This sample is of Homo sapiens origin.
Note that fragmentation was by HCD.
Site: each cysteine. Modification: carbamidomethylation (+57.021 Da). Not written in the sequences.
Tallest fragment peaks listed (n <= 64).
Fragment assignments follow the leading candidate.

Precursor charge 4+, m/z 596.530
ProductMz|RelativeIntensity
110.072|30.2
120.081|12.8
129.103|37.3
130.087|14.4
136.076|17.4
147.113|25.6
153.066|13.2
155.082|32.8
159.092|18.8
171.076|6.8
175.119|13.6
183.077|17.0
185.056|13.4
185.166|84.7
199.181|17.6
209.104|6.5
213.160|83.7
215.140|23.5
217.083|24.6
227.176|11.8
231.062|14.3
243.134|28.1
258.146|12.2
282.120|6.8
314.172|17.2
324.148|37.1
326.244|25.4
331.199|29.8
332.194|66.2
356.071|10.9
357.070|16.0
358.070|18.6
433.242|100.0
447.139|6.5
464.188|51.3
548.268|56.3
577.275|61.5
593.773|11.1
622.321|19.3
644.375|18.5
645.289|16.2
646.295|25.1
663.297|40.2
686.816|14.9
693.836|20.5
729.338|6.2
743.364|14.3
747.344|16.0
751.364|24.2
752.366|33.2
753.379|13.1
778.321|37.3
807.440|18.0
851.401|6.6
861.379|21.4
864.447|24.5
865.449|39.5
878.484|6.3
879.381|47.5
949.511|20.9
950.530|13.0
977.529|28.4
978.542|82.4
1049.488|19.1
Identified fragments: 433.242: y4, 332.194: y3, 577.275: b6-H2O, 548.268: y5, 464.188: b5-H2O, 879.381: y8, 663.297: y6, 129.103: y1-H2O, 778.321: y7, 324.148: internal WH, 752.366: b14++, 110.072: immonium H, 147.113: y1, 646.295: y6-H2O isotope, 217.083: internal TD, 693.836: b13-H2O++, 1049.488: y10, 159.092: immonium W, 183.077: b2-H2O, 645.289: y6-H2O, 686.816: y12++, 130.087: y1-NH3, 743.364: y13++, 231.062: internal DD, 258.146: y2-NH3, 593.773: y11++, 282.120: internal SGH, 851.401: b16-H2O++, 209.104: internal HA, 447.139: internal TDDD
Sequences that fit:
1) EASGHLSTNLWHAVTDDDTGQK selected as M+1 - moderate
2) EASGHLSTN(deam)LWHAVTDDDTGQK - very low
The 1 Da shift has two readings: isotope or deamidation.
Protein: Tectonin beta-propeller repeat-containing protein 2 (TECPR2, O15040)
Taxon: Homo sapiens
Precursor neutral mass: 2382.091 Da (M+1 peak)